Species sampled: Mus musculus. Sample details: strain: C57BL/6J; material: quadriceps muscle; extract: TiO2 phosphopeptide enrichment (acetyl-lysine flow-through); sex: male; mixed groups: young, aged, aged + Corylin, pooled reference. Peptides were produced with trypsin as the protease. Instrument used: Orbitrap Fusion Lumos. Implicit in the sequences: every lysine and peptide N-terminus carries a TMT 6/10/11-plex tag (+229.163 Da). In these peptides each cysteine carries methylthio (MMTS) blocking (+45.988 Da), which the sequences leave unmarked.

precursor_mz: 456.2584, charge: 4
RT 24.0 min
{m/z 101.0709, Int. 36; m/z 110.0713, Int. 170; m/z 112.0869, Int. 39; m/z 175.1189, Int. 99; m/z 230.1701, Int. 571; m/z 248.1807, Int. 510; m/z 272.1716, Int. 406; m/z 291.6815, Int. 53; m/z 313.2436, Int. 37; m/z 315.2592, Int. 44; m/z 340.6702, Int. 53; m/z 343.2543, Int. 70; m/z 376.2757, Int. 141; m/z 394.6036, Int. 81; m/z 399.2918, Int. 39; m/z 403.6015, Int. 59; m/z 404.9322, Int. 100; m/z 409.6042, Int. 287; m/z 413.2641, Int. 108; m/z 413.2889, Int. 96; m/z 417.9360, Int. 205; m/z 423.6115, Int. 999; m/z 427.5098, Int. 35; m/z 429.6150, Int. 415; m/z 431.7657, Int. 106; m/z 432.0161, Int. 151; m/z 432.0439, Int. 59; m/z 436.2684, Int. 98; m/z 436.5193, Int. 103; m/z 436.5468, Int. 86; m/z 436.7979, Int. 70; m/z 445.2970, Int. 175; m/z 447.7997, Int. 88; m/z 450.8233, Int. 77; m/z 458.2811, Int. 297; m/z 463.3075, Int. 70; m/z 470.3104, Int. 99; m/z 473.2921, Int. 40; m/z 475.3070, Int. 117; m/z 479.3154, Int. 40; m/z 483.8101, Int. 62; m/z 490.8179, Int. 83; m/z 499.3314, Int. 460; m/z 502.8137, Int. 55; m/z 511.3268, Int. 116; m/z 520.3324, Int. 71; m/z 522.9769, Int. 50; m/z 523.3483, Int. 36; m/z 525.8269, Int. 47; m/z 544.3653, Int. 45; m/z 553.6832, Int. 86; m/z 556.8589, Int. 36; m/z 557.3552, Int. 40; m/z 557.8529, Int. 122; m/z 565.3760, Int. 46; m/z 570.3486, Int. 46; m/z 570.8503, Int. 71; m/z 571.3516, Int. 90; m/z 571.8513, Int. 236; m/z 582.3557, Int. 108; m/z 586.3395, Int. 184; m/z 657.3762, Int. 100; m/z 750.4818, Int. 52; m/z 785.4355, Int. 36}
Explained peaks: 376.2757 = y1; 340.6702 = y3++; 343.2543 = b1; 458.2811 = b2; 586.3395 = b3; 657.3762 = b4; 785.4355 = b5; 571.8513 = b6++; 445.2970 = y2-H3PO4; 582.3557 = y3-H3PO4; 291.6815 = y3-H3PO4++; 470.3104 = y4-H3PO4++; 315.2592 = a1; 431.7657 = parent-H3PO4++++; 101.0709 = Q immonium; 110.0713 = H immonium; 230.1701 = tag ion; 432.0161 = parent-H3PO4++++ iso1
Putative peptide: IDQAQKHS[Phospho]K 0.99
Modified residues: phosphorylation on S8 | Elemental formula: C68[13C]12H136N18[15N]3O24P | Calculated mass: 1821.0118 Da | Explained intensity: 31% | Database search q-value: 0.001 | Organism: Mus musculus | Measured neutral mass: 1821.004 Da | Residues whose order the peaks leave open: H7-S8